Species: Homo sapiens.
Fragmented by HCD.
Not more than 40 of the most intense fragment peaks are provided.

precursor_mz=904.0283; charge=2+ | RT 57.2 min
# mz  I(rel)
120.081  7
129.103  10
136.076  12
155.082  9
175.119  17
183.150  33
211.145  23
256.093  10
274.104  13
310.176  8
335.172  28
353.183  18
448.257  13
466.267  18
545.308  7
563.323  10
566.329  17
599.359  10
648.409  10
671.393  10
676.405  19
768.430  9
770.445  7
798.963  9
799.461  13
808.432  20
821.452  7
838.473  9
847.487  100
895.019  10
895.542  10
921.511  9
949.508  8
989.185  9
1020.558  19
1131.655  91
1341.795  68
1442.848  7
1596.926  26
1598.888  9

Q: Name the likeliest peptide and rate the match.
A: IPGPTPLPLLGNVLSYR - firm, 99%

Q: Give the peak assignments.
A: [(175.119, "y1"), (808.432, "y7"), (921.511, "y8"), (1131.655, "y10"), (566.329, "y10++"), (1341.795, "y12"), (671.393, "y12++"), (1442.848, "y13"), (770.445, "y14++"), (1596.926, "y15"), (798.963, "y15++"), (847.487, "y16++"), (211.145, "b2"), (466.267, "b5"), (563.323, "b6"), (676.405, "b7"), (838.473, "y16-H2O++"), (448.257, "b5-H2O"), (545.308, "b6-H2O"), (183.150, "a2"), (648.409, "a7"), (895.019, "precursor-H2O++"), (155.082, "internal PG"), (353.183, "internal PGPT"), (136.076, "imm Y"), (799.461, "y15++ isotope")]

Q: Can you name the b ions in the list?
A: b2, b5, b6 and b7.

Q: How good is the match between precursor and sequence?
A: Calculated m/z: 904.0275; error: +0.9 ppm.

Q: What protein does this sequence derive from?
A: Cytochrome P450 3A5 (CYP3A5, P20815), residues 38 to 54.